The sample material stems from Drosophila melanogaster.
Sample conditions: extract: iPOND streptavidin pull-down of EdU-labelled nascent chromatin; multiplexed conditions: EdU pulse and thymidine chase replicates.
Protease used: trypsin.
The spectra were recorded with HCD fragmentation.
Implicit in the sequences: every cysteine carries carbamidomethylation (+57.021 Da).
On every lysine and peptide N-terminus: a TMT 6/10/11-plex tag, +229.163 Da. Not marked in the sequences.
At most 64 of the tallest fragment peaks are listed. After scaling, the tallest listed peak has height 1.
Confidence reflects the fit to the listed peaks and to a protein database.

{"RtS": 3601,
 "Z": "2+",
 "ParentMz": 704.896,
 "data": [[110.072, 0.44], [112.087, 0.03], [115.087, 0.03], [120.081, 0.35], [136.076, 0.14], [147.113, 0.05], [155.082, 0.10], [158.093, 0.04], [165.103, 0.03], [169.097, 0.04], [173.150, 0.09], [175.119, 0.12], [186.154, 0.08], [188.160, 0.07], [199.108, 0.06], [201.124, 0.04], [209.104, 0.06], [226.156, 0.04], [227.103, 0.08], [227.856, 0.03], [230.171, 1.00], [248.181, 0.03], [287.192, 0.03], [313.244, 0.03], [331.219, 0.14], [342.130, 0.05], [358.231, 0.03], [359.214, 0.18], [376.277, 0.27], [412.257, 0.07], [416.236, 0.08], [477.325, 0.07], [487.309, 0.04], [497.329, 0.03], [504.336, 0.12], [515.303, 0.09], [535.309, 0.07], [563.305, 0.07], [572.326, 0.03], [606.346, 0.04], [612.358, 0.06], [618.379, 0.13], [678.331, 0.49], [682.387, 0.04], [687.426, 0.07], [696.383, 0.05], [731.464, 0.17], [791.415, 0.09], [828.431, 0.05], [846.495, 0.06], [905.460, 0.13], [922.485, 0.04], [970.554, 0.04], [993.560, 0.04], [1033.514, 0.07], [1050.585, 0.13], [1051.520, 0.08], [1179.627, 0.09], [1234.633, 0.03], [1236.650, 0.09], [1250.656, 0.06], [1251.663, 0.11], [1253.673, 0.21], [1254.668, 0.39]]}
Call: EGFDLNQK, 99%
Formula: C57[13C]8H103N13[15N]2O19
Calculated mass: 1407.7764 Da
Explained intensity: 52%
Bond coverage: 7 of 7
Protein match: ATP-dependent chromatin assembly factor large subunit (Acf, Q9V9T4)
Location: 7-14
Taxon: Drosophila melanogaster
Measured neutral mass: 1407.777 Da
Stretches of unproven order: none
Annotated peaks: 376.277 -> y1, 504.336 -> y2, 618.379 -> y3, 731.464 -> y4, 846.495 -> y5, 993.560 -> y6, 1050.585 -> y7, 359.214 -> b1, 416.236 -> b2, 563.305 -> b3, 678.331 -> b4, 791.415 -> b5, 905.460 -> b6, 1033.514 -> b7, 487.309 -> y2-NH3, 331.219 -> a1, 535.309 -> a3, 696.383 -> prec-NH3++, 120.081 -> Imm-F, 230.171 -> whole tag